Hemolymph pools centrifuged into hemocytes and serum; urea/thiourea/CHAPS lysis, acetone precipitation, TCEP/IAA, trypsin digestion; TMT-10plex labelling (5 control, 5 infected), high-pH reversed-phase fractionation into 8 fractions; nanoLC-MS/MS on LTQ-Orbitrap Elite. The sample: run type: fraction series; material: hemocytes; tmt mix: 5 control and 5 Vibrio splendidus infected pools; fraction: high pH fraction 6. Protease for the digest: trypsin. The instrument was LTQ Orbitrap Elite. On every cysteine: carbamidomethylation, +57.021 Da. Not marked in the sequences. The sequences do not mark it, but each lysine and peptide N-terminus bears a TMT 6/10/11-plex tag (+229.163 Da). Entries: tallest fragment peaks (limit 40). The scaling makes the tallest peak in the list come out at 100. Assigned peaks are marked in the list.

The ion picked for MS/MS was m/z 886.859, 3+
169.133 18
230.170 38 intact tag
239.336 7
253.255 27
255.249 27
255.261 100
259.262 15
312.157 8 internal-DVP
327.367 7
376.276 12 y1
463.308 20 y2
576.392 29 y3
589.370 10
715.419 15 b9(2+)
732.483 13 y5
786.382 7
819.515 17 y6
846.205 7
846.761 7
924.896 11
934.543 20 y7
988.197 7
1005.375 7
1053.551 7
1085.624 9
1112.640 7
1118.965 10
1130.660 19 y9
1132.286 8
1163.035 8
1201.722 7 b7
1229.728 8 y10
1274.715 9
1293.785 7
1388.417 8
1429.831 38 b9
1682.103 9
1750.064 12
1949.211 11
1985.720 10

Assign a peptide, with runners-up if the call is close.
1) DTVKLEGIDVPVDSGVLSK | 99%

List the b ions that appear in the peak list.
b7 and b9.